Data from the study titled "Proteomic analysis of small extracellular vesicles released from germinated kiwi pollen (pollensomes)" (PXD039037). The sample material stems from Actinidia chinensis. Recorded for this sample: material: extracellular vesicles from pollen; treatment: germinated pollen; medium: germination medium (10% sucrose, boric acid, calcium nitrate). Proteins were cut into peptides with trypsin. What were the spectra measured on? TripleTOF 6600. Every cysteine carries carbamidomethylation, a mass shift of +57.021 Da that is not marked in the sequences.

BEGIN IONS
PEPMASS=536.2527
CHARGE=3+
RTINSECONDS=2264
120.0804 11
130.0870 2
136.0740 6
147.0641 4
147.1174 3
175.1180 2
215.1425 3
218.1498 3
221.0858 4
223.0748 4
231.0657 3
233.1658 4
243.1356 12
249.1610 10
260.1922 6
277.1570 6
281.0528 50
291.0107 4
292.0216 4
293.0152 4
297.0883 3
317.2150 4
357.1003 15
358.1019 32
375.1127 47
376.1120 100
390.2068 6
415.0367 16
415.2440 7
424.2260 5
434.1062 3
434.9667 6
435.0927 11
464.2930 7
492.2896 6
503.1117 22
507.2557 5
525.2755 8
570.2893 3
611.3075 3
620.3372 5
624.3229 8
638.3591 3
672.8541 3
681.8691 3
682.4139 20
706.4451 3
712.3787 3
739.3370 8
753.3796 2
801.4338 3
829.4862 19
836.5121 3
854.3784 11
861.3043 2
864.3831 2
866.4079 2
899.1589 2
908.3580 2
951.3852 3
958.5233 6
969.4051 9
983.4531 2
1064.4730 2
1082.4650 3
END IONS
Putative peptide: YIFTIDDDCFVAK
Match confidence: 99%
Formula: C74H107N15O23S
Precursor mass error: -1.4 ppm
Share of listed intensity explained: 22%
Cleavages seen: 10 of 12
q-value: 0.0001
Neutral mass: 1605.736 Da
Peak assignments: imm. F at 120.0804, y1-NH3 at 130.0870, imm. Y at 136.0740, y2 at 218.1498, a2 at 249.1610, b2 at 277.1570, y3 at 317.2150, b3 at 424.2260, y4 at 464.2930, b4-H2O at 507.2557, b4 at 525.2755, b5-H2O at 620.3372, y5 at 624.3229, b5 at 638.3591, y6 at 739.3370, b6 at 753.3796, y7 at 854.3784, y8-H2O at 951.3852, y8 at 969.4051, b8 at 983.4531, y9-H2O at 1064.4730, y9 at 1082.4650